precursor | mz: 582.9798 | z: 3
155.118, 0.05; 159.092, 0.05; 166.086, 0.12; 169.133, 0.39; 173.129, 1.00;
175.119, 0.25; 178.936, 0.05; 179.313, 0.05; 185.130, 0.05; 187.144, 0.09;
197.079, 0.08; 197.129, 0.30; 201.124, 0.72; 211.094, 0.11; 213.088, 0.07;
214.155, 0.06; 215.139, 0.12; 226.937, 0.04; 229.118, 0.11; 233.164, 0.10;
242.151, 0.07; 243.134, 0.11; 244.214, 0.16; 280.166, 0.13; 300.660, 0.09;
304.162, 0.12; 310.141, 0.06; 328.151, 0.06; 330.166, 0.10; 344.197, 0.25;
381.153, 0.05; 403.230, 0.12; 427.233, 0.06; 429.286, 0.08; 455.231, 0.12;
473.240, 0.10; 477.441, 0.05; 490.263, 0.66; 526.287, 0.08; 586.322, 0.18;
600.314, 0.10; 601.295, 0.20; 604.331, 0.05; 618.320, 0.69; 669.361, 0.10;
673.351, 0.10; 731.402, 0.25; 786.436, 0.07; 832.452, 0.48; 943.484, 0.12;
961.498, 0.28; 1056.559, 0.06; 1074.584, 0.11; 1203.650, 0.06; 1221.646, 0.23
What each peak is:
ion	m/z
y1	175.119
y2	304.162
y3	403.230
y4	490.263
y5	618.320
y6	731.402
y7	832.452
y8	961.498
y9	1074.584
y10	1221.646
b2	201.124
b3	330.166
b5	526.287
b6	673.351
b7	786.436
y4-17	473.240
y5-18	600.314
y5-17	601.295
y5-18^2	300.660
y8-18	943.484
y9-18	1056.559
a2	173.129
internal PV-28	169.133
internal TL-28	187.144
internal PV	197.129
internal LQ-28	214.155
internal TL	215.139
internal VE	229.118
internal LQ	242.151
internal LE	243.134
internal PVF	344.197
internal PVFLE	586.322
Sequence: SLEPVFLETLQSVER
Certainty: very strong, 99%
Chemical formula: C78H127N19O26; Precursor error: -1.4 ppm; Bond coverage: 12 of 14; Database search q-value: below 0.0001; Protein match: COP9 signalosome complex subunit 3, putative (EHI_103560, C4LVK0); Residues: 88-102

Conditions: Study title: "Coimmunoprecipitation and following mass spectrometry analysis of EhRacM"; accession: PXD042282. Sampled organism(s): Entamoeba histolytica HM-1:IMSS. Conditions of this sample: strain: HM-1:IMSS; material: trophozoites; genotype: HA-EhRacM overexpression; treatment: DSP crosslinking; medium: BIS medium; extract: anti-HA co-immunoprecipitation eluate. Proteolysis: trypsin. What were the spectra measured on? Orbitrap Fusion Lumos.